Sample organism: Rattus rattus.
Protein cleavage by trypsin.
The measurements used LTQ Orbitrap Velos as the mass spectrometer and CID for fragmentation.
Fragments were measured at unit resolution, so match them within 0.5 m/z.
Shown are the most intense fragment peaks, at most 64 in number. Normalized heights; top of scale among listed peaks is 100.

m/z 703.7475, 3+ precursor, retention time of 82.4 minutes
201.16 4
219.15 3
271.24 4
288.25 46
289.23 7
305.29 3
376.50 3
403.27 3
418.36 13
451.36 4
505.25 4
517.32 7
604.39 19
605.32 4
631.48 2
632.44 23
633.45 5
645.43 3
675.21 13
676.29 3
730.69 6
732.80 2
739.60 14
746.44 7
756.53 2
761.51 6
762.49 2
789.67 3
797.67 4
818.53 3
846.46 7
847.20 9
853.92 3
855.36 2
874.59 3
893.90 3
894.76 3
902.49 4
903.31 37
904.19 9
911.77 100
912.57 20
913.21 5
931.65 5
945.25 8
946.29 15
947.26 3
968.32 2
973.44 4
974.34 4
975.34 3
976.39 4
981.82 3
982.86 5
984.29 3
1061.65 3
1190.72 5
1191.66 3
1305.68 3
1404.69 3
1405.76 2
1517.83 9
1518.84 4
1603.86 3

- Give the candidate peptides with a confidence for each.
  [+304.2054]-LVDEGIK[+304.2054]TLEDLR [0.99]

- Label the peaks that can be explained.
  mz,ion
911.77,b(11)^2
288.25,y(2)
632.44,b(3)
604.39,a(3)
739.60,y(10)^2
675.21,y(9)^2
418.36,b(1)
846.46,y(12)^2
746.44,y(6)
517.32,b(2)
761.51,b(4)
633.45,b(3) M+1
931.65,b(6)
271.24,y(2)-NH3
645.43,y(5)
403.27,y(3)
818.53,b(5)
789.67,b(9)^2
968.32,b(12)^2
762.49,b(4) M+1

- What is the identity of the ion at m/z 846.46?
  m/z 846.46, ion y(12)^2, the last 12 residues (VDEGIKTLEDLR), charge 2+.

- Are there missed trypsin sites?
  1; cleavage was missed after K7.